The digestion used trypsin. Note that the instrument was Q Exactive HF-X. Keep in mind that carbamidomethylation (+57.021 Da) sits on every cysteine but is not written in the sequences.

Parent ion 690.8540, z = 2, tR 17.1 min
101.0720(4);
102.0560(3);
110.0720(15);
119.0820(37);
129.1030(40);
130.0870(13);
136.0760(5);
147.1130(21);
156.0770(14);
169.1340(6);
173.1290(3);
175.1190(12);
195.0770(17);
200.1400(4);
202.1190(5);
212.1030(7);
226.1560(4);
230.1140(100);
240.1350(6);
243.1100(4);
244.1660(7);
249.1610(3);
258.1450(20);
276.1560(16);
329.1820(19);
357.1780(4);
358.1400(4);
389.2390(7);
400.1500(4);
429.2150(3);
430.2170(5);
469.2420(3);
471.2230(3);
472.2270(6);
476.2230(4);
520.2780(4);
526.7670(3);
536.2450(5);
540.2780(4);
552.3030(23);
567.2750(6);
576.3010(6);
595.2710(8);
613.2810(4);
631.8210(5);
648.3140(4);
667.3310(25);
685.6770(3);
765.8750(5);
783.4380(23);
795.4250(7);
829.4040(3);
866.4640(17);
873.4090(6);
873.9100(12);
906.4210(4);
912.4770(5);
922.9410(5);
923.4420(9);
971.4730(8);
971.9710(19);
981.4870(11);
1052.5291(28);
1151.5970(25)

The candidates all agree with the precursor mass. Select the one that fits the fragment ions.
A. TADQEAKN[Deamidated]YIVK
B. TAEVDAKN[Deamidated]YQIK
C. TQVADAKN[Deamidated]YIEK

Final answer: C, TQVADAKN[Deamidated]YIEK. For the b and y ions, the match counts are 1 for A, 1 for B and 15 for C.

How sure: confident, 99%
Ions assigned: 101.0720: immonium Q, 102.0560: immonium E, 129.1030: y1-H2O, 130.0870: y1-NH3, 136.0760: immonium Y, 147.1130: y1, 200.1400: int AK, 202.1190: a2, 212.1030: b2-H2O, 230.1140: b2, 258.1450: y2-H2O, 276.1560: y2, 329.1820: b3, 357.1780: int VADA, 389.2390: y3, 520.2780: int KN[Deamidated]YI, 526.7670: y9++, 552.3030: y4, 576.3010: y10++, 631.8210: y11-NH3++, 667.3310: y5, 795.4250: y6, 829.4040: b8, 866.4640: y7, 981.4870: y8, 1052.5291: y9, 1151.5970: y10